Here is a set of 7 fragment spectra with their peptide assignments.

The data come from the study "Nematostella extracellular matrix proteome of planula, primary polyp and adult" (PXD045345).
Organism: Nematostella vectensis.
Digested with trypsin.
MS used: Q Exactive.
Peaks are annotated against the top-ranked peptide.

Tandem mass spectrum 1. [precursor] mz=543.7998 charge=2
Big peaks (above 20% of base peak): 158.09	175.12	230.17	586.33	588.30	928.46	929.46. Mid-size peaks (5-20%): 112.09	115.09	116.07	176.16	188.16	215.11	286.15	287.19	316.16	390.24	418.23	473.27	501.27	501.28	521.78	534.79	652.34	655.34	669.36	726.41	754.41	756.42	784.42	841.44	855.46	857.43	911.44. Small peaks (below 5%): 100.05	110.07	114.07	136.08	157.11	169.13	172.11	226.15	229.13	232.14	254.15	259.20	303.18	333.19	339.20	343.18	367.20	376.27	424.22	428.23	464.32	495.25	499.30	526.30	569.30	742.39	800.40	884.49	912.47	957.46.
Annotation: y1+ = 175.12, y3+ = 303.18, y5+ = 499.30, y7+ = 669.36, y8+ = 800.40, b1+ = 287.19, b2+ = 418.23, b4+ = 588.30, b6+ = 784.42, b7+ = 841.44, b8+ = 912.47, y1-H2O+ = 157.11, y1-NH3+ = 158.09, y2-NH3+ = 229.13, y3-NH3+ = 286.15, y7-NH3+ = 652.34, a1+ = 259.20, a2+ = 390.24, a6+ = 756.42, a8+ = 884.49, precursor-H2O++ = 534.79, int. GPV = 254.15, int. P(+15.99)GPV = 367.20, int. P(+15.99)GPVG = 424.22, int. P(+15.99)GPVGA = 495.25, imm R-NH3 = 112.09, intact tag = 230.17
Peptide candidates: {"(+229.16)-GMP(+15.99)GPVGAR": "99%"}
Explained intensity: 42% | Bond coverage: 6 of 8

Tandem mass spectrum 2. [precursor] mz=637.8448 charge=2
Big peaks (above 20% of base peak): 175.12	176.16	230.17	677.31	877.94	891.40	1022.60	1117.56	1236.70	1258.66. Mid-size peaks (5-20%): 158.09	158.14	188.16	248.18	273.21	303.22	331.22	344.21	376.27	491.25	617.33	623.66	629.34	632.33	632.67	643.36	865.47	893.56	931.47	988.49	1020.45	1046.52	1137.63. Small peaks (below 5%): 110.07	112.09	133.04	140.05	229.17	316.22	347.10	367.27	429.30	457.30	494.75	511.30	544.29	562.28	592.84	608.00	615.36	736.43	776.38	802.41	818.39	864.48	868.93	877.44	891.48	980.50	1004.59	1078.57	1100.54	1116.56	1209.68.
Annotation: y1+ = 175.12, y7+ = 818.39, y8+ = 931.47, b1+ = 344.21, b2+ = 457.30, b3+ = 617.33, b5+ = 802.41, y1-NH3+ = 158.09, a1+ = 316.22, a2+ = 429.30, imm R-NH3 = 112.09, imm C(cam) = 133.04, intact tag = 230.17
Peptide candidates: {"(+229.16)-NLC(+57.02)ANQGIR": "90%"}
Explained intensity: 26% | Bond coverage: 5 of 8

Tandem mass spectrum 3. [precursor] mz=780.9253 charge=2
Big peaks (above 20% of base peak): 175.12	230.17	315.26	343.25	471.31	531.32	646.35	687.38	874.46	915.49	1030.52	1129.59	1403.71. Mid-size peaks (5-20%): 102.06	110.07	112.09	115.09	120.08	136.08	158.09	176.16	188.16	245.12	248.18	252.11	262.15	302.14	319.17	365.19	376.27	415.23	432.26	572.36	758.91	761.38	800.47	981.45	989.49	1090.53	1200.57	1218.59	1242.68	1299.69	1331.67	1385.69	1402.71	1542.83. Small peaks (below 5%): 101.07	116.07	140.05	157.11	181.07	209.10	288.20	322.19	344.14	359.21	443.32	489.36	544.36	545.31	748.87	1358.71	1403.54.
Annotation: y1+ = 175.12, y2+ = 262.15, y3+ = 319.17, y4+ = 432.26, y5+ = 531.32, y6+ = 646.35, y7+ = 761.38, y8+ = 874.46, y9+ = 989.49, y10+ = 1090.53, y11+ = 1218.59, b1+ = 343.25, b2+ = 471.31, b3+ = 572.36, b4+ = 687.38, b5+ = 800.47, b6+ = 915.49, b7+ = 1030.52, b8+ = 1129.59, b9+ = 1242.68, b10+ = 1299.69, y1-H2O+ = 157.11, y1-NH3+ = 158.09, y2-NH3+ = 245.12, y3-NH3+ = 302.14, y4-NH3+ = 415.23, y11-H2O+ = 1200.57, a1+ = 315.26, a2+ = 443.32, a3+ = 544.36, int. DID = 344.14, imm Q = 101.07, imm R-NH3 = 112.09, intact tag = 230.17
Peptide candidates: {"(+229.16)-LQTDIDDVIGSR": "99%"}
Explained intensity: 76% | Bond coverage: 11 of 11

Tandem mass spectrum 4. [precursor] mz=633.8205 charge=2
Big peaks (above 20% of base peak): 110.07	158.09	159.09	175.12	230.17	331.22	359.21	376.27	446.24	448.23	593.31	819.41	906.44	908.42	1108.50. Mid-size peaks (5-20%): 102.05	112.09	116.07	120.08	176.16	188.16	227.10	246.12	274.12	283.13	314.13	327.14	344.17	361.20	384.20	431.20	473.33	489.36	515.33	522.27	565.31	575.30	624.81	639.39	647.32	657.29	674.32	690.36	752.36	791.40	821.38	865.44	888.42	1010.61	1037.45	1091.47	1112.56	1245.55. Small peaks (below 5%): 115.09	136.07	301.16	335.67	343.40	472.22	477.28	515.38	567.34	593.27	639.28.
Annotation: y1+ = 175.12, y2+ = 361.20, y3+ = 448.23, y5+ = 674.32, y6+ = 821.38, y7+ = 908.42, b1+ = 359.21, b2+ = 446.24, b3+ = 593.31, b4+ = 690.36, b5+ = 819.41, b6+ = 906.44, y1-NH3+ = 158.09, y2-NH3+ = 344.17, y3-NH3+ = 431.20, y5-NH3+ = 657.29, b3-H2O+ = 575.30, b6-H2O+ = 888.42, a1+ = 331.22, a3+ = 565.31, precursor-H2O++ = 624.81, int. PE = 227.10, int. SW-CO = 246.12, int. SW = 274.12, int. PES = 314.13, imm E = 102.05, imm R-NH3 = 112.09, imm F = 120.08, imm W = 159.09, intact tag = 230.17
Peptide candidates: {"(+229.16)-ESFPESWR": "99%"}
Explained intensity: 69% | Bond coverage: 7 of 7

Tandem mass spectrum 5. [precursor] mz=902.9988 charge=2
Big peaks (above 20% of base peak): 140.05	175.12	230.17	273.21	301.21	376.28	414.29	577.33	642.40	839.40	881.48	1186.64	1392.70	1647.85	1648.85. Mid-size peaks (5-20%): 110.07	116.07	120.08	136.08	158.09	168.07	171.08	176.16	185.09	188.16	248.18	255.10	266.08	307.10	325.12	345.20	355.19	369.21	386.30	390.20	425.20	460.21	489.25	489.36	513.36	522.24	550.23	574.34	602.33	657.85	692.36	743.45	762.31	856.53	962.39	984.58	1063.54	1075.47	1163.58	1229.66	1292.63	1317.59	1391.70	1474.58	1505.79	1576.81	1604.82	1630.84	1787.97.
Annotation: y1+ = 175.12, y5+ = 577.33, y6+ = 692.36, y10+ = 1163.58, y11+ = 1292.63, y12+ = 1391.70, b1+ = 301.21, b2+ = 414.29, b3+ = 513.36, b4+ = 642.40, b5+ = 743.45, b6+ = 856.53, b7+ = 984.58, y1-NH3+ = 158.09, a1+ = 273.21, a2+ = 386.30, intact tag = 230.17
Peptide candidates: {"(+229.16)-AIVETIQEDTTTVR": "99%"}
Explained intensity: 43% | Bond coverage: 10 of 13

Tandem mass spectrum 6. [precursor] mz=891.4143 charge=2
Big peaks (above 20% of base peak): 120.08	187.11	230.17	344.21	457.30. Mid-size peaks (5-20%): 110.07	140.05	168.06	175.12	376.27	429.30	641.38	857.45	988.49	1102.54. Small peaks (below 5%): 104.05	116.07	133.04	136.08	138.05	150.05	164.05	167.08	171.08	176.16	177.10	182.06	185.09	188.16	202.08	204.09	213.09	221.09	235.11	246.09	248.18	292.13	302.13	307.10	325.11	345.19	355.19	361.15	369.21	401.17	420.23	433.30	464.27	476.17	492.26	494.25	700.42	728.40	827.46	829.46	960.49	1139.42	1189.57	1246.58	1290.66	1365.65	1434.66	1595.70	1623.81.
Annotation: y2+ = 187.11, y3+ = 302.13, b1+ = 344.21, b2+ = 457.30, b4+ = 641.38, b5+ = 728.40, b6+ = 857.45, b7+ = 988.49, b8+ = 1102.54, b9+ = 1189.57, b10+ = 1246.58, a2+ = 429.30, a5+ = 700.42, a6+ = 829.46, a7+ = 960.49, int. PS-H2O = 167.08, int. PS = 185.09, int. NS = 202.08, int. DP = 213.09, int. FS = 235.11, int. MN = 246.09, int. SGF = 292.13, int. PSSE = 401.17, imm M = 104.05, imm F = 120.08, intact tag = 230.17
Peptide candidates: {"(+229.16)-NIPSSEMNSGFSDPA": "99%"}
Explained intensity: 69% | Bond coverage: 11 of 14

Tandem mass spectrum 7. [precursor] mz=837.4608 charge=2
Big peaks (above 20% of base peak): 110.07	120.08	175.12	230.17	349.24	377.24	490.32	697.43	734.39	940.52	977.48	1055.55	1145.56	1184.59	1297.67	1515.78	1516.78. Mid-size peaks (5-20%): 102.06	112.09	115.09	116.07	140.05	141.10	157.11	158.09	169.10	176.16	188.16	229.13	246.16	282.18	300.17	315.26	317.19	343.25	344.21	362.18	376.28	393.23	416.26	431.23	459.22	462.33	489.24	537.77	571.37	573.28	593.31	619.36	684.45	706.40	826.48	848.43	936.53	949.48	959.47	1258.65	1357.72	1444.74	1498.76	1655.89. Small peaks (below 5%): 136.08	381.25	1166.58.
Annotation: y1+ = 175.12, y2+ = 246.16, y3+ = 317.19, y4+ = 416.26, y7+ = 697.43, y8+ = 826.48, y9+ = 940.52, y10+ = 1055.55, y11+ = 1184.59, y12+ = 1297.67, b1+ = 377.24, b2+ = 490.32, b3+ = 619.36, b4+ = 734.39, b5+ = 848.43, b6+ = 977.48, b8+ = 1145.56, b9+ = 1258.65, b10+ = 1357.72, y1-H2O+ = 157.11, y1-NH3+ = 158.09, y2-NH3+ = 229.13, y3-NH3+ = 300.17, y11-H2O+ = 1166.58, b6-H2O+ = 959.47, a1+ = 349.24, a2+ = 462.33, a4+ = 706.40, a6+ = 949.48, int. PA-CO = 141.10, int. PA = 169.10, int. PAL = 282.18, int. PALV = 381.25, imm E = 102.06, imm R-NH3 = 112.09, imm F = 120.08, intact tag = 230.17
Peptide candidates: {"(+229.16)-FIEDNEPALVAAR": "99%"}
Explained intensity: 69% | Bond coverage: 11 of 12